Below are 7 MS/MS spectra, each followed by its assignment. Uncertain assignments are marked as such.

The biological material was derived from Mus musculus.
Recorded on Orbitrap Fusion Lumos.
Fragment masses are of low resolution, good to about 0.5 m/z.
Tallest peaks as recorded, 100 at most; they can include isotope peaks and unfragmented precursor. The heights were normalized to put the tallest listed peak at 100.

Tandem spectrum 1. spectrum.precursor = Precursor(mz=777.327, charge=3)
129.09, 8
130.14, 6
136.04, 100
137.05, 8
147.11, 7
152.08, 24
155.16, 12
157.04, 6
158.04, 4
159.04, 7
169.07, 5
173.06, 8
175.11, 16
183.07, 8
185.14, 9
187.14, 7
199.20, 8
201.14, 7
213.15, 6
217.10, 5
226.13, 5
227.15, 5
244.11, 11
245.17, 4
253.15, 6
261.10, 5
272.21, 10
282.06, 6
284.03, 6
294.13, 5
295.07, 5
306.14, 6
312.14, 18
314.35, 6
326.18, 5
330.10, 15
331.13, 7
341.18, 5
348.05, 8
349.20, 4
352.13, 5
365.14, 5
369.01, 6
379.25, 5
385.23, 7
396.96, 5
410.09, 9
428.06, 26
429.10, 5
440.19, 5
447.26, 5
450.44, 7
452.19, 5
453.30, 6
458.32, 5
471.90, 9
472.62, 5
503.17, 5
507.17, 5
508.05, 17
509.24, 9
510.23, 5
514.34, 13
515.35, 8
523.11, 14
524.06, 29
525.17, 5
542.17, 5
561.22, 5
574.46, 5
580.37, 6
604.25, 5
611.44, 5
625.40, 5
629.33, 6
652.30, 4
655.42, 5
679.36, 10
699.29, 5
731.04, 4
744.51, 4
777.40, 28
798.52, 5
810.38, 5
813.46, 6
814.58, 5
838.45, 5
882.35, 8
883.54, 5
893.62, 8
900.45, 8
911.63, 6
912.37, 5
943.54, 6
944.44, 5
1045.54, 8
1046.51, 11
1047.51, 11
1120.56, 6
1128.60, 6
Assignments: nothing assigned
Plausible peptides: unassigned

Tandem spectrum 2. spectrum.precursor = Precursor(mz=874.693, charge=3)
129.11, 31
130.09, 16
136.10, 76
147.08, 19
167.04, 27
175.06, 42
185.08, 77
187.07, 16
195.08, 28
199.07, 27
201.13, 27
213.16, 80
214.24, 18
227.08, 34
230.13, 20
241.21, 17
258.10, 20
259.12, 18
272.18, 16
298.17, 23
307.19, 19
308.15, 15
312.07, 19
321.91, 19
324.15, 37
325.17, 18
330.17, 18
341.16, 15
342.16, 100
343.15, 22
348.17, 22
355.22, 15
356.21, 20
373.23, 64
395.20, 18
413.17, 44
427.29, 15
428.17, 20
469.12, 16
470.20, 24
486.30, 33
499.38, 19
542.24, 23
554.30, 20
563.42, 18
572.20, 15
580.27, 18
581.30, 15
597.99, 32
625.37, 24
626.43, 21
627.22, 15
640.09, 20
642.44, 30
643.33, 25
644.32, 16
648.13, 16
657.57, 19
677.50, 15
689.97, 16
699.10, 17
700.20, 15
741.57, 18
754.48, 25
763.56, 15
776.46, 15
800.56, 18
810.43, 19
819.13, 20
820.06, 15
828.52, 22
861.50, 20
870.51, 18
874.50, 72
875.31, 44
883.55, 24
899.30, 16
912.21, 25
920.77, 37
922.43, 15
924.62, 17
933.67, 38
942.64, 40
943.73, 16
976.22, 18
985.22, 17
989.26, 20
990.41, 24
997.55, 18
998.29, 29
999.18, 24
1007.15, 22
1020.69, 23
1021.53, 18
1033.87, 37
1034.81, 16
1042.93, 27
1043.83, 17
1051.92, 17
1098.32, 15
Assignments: nothing assigned
Plausible peptides: no peptide assigned

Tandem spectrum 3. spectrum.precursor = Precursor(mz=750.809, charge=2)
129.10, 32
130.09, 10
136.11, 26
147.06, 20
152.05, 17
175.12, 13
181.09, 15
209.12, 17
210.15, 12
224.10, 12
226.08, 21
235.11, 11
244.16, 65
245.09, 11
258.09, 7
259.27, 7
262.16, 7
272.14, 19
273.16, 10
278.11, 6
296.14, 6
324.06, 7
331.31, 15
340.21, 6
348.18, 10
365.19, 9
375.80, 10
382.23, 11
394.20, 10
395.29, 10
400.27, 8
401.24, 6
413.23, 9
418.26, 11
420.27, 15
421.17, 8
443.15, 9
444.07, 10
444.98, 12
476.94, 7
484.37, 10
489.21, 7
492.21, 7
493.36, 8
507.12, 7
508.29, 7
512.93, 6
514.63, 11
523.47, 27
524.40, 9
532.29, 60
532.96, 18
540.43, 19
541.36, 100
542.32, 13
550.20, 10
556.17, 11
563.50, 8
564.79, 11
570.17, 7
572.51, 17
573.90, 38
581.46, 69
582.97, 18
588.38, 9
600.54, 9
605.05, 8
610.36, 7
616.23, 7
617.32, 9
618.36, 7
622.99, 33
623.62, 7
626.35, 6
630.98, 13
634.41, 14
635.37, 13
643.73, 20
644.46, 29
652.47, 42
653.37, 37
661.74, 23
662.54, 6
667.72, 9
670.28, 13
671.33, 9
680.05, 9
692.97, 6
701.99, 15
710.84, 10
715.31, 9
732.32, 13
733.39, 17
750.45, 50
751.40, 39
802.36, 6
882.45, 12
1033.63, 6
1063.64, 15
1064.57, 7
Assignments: 147.06 is y1 +K; 244.16 is y2 +P; 331.31 is y3 +S; 418.26 is y4 +S; 644.46 is y6 +PE; 581.46 is y10^2; 340.21 is b3 +GTT[Phospho]; 129.10 is y1-H2O; 226.08 is y2-H2O; 400.27 is y4-H2O; 626.35 is y6-H2O; 1063.64 is y10-H3PO4; 532.29 is y10-H3PO4^2; 622.99 is y11-H3PO4^2; 493.36 is b9-H3PO4^2; 701.99 is parent-H3PO4^2
Plausible peptides: {"GTT[Phospho]PPRS[Phospho]PESSPK": 0.70, "GT[Phospho]TPPRS[Phospho]PESSPK": 0.25}
Same sequence; the site is what is uncertain.

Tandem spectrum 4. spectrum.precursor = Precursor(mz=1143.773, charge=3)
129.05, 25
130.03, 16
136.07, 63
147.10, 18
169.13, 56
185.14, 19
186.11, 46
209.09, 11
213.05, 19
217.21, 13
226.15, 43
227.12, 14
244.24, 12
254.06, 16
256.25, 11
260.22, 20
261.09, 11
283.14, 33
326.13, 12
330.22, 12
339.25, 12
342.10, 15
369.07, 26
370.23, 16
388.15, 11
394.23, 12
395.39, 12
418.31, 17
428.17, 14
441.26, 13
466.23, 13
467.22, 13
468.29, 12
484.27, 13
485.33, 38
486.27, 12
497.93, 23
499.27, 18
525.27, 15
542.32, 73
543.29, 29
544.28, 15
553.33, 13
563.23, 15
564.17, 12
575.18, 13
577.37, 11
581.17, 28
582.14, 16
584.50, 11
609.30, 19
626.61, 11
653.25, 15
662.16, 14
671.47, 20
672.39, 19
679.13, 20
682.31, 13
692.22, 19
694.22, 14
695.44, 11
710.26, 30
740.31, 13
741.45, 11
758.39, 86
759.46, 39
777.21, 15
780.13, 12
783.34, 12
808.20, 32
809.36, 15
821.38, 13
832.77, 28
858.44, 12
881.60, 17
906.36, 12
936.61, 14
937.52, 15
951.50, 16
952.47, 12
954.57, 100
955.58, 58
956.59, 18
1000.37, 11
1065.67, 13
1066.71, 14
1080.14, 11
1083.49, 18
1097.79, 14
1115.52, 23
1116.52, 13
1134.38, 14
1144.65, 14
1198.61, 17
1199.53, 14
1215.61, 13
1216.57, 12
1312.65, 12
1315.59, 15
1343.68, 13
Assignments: 147.10 is y1 +K; 260.22 is y2 +L; 485.33 is y4 +PQ; 542.32 is y5 +G; 671.47 is y6 +E; 758.39 is y7 +S; 954.57 is y9 +PV; 1083.49 is y10 +E; 1198.61 is y11 +D; 186.11 is b2 +GQ; 466.23 is b8^2; 937.52 is y9-NH3; 169.13 is b2-NH3; 1115.52 is b10-H3PO4; 1343.68 is b12-H3PO4; 388.15 is y3 or b7^2; 486.27 is y4 13C; 543.29 is y5 13C; 759.46 is y7 13C; 955.58 is y9 13C; 1199.53 is y11 13C
Plausible peptides: {"GQMTEDIRS[Phospho]DVEEPDS[Phospho]S[Phospho]DDEPVSEGPQLK": 0.85, "GQMT[Phospho]EDIRSDVEEPDS[Phospho]S[Phospho]DDEPVSEGPQLK": 0.10}
Same sequence; the site is what is uncertain.
Intensity explained: 36%

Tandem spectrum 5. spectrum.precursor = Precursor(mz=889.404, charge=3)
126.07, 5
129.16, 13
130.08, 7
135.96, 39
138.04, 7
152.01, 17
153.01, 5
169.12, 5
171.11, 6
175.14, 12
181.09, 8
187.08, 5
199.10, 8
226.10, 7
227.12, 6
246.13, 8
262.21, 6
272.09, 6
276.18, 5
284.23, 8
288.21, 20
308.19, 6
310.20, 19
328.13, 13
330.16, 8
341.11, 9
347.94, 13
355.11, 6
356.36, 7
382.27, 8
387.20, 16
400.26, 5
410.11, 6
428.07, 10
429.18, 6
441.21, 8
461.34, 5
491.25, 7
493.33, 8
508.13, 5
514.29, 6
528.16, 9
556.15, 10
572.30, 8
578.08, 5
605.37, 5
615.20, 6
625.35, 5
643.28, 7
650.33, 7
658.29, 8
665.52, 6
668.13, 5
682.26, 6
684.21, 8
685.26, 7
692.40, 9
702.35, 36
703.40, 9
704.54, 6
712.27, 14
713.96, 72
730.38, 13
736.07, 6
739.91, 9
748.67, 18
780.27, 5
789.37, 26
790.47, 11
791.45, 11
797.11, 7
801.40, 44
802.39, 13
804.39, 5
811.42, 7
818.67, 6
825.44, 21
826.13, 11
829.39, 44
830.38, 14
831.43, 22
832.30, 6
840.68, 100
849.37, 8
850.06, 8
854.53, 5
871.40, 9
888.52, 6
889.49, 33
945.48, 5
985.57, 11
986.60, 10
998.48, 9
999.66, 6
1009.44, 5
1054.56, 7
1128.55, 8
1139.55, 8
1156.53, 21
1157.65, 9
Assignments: 262.21 is y2 +DK; 491.25 is y4 +TQ; 246.13 is y4^2; 605.37 is y5 +N; 702.35 is y6 +P; 789.37 is y7 +S; 985.57 is y9 +PV; 272.09 is b2 +RD; 387.20 is b3 +D; 572.30 is b5 +GQ; 643.28 is b6 +A; 730.38 is b7 +S; 829.39 is b8 +V; 514.29 is b10^2 +PT; 1156.53 is b11 +E; 1054.56 is y10-H3PO4; 650.33 is y13-H3PO4^2; 625.35 is b6-H2O; 712.27 is b7-H2O; 1009.44 is b10-H2O; 801.40 is a8; 1128.55 is a11; 129.16 is a1 or y1-H2O; 703.40 is y6 13C; 790.47 is y7 13C; 830.38 is b8 13C; 1157.65 is b11 13C
Plausible peptides: {"RDDGQASVPTEISGTS[Phospho]PVSPNTQDK": 0.60, "RDDGQASVPTEIS[Phospho]GTSPVSPNTQDK": 0.20, "RDDGQASVPTEISGT[Phospho]SPVSPNTQDK": 0.15}
Same sequence; the site is what is uncertain.

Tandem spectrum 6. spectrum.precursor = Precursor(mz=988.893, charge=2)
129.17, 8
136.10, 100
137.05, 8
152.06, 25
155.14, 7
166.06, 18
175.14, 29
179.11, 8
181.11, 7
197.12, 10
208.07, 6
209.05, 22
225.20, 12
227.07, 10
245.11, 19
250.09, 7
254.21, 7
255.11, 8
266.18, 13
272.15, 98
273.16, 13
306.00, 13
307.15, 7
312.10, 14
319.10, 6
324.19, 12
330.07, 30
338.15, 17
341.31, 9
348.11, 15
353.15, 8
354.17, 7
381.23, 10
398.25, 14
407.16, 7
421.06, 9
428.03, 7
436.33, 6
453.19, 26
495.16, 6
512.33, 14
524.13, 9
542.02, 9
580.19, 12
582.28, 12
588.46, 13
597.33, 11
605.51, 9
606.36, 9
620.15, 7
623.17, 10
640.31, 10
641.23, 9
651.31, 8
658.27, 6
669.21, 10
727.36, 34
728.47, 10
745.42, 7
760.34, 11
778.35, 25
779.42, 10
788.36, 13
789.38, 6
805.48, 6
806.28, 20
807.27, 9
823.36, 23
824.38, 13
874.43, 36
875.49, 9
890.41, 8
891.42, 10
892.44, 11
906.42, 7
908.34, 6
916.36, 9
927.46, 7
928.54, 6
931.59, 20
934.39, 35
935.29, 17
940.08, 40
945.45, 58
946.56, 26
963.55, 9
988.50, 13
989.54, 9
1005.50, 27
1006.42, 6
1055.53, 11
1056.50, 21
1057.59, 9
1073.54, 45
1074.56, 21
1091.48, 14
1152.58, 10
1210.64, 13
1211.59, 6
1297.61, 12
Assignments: 175.14 is y1 +R; 272.15 is y2 +P; 209.05 is b2 +[Gln->pyro-Glu]-QP; 338.15 is b3 +E; 453.19 is b4 +D; 582.28 is b5 +E; 669.21 is b6 +S; 806.28 is b7 +H; 934.39 is b8 +Q; 1005.50 is b9 +A; 1152.58 is b10 +F; 254.21 is y2-H2O; 255.11 is y2-NH3; 398.25 is y4-H3PO4; 512.33 is y5-H3PO4; 640.31 is y6-H3PO4; 727.36 is y7-H3PO4; 874.43 is y8-H3PO4; 945.45 is y9-H3PO4; 1073.54 is y10-H3PO4; 1210.64 is y11-H3PO4; 1297.61 is y12-H3PO4; 651.31 is b6-H2O; 788.36 is b7-H2O; 916.36 is b8-H2O; 181.11 is a2; 778.35 is a7; 906.42 is a8; 940.08 is parent-H3PO4^2; 728.47 is y7-H3PO4 13C; 807.27 is b7 13C; 875.49 is y8-H3PO4 13C; 935.29 is b8 13C; 946.56 is y9-H3PO4 13C; 1006.42 is b9 13C; 1074.56 is y10-H3PO4 13C
Plausible peptides: {"[Gln->pyro-Glu]-QPEDESHQAFSQNGS[Phospho]PR": 0.98}
Intensity explained: 50%

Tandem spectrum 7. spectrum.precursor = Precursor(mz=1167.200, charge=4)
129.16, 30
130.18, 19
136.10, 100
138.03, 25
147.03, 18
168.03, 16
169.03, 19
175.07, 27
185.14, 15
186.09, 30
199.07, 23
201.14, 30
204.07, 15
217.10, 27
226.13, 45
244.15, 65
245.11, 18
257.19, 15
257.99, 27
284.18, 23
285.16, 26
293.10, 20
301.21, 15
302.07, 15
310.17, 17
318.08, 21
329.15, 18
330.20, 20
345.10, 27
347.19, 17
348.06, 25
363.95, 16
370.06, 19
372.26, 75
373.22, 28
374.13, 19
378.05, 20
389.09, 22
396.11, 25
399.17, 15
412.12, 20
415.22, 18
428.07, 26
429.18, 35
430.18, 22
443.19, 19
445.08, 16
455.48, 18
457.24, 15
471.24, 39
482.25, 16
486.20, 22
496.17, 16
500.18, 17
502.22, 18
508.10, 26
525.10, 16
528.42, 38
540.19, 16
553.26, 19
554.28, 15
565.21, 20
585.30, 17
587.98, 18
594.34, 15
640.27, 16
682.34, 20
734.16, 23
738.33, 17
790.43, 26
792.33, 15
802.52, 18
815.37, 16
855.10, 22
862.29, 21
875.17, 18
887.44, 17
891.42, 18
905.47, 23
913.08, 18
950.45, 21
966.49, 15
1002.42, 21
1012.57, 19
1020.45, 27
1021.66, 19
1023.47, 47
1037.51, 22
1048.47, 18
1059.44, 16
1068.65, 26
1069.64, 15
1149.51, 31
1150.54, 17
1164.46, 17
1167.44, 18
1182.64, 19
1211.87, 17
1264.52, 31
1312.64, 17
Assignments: nothing assigned
Plausible peptides: none found